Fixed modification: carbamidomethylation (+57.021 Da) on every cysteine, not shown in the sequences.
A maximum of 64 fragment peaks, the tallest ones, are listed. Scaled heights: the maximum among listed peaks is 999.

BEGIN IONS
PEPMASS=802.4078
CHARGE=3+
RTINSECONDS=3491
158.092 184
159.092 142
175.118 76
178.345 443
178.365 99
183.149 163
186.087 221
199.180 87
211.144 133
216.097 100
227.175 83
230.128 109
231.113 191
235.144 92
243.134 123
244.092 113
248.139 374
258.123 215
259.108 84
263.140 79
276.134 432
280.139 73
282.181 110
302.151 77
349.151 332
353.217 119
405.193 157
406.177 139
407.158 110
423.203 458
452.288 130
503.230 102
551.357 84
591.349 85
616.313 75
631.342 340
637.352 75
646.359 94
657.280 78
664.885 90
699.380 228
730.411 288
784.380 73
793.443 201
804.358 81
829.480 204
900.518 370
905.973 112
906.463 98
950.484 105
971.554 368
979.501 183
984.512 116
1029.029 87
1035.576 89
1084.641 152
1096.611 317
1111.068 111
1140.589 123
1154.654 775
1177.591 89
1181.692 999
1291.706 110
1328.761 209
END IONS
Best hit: NAYVFWDAFHPTEAANVIIAR (confidence 90%)
PTMs: none
Formula: C113H161N29O30
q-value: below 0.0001
Measured neutral mass: 2404.202 Da
Ion assignments: [(158.092, "a2"), (159.092, "imm. W"), (175.118, "y1"), (186.087, "b2"), (349.151, "b3"), (637.352, "y12-18^2"), (646.359, "y12^2"), (905.973, "y16^2"), (979.501, "y17^2"), (1029.029, "y18^2"), (1154.654, "y11"), (1291.706, "y12")]
Likely interfering peptide: QFFPLAAVVGQEGIK (2+, m/z 802.45): b2 276.134, b3 423.203, y6 631.342, y7 730.411, y8 829.480, y9 900.518, y10 971.554, y11 1084.641, y12 1181.692, y13 1328.761

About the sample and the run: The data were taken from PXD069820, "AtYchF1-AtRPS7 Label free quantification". The biological material was derived from Arabidopsis thaliana. Recorded for this sample: material: whole seedlings; time: 11 days old. Protease used: trypsin. Acquisition details: instrument Orbitrap Fusion Lumos, fragmentation HCD.